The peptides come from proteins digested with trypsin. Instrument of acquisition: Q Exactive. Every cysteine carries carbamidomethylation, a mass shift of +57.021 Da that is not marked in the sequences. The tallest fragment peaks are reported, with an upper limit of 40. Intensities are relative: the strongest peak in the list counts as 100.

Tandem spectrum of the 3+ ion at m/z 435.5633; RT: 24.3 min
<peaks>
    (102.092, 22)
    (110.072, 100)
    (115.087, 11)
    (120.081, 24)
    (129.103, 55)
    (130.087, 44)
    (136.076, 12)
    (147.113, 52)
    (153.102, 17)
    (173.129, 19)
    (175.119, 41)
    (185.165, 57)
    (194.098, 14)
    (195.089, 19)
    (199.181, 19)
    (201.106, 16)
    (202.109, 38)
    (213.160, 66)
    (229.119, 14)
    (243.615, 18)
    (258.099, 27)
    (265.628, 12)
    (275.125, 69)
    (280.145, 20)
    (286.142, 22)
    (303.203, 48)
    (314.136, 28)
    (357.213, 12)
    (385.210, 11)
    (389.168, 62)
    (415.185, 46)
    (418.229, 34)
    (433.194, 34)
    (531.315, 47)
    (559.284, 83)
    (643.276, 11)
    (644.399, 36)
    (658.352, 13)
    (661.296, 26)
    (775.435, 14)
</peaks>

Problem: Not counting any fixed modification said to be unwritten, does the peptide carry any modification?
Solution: No.

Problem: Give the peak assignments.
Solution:
147.113	y1 +K
303.203	y3 +GV
418.229	y4 +D
531.315	y5 +L
644.399	y6 +L
775.435	y7 +M
275.125	b2 +HH
433.194	b4 +GT
265.628	b5²⁺ +P
129.103	y1-H2O
130.087	y1-NH3
201.106	y4-NH3²⁺
314.136	b3-H2O
415.185	b4-H2O
643.276	b6-H2O
195.089	int HG
229.119	int LD
286.142	int LDG
385.210	int LDGV
110.072	imm(H)

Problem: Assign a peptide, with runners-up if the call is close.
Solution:
1. HHGTPMLLDGVK - high, 99%

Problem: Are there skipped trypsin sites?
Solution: Missed cleavages: none.

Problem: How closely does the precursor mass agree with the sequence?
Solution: The theoretical m/z is 435.5642, which gives an error of -2.0 ppm.

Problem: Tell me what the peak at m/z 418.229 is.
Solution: Assignment for m/z 418.229: y4, i.e. the last 4 residues (DGVK), charge 1+.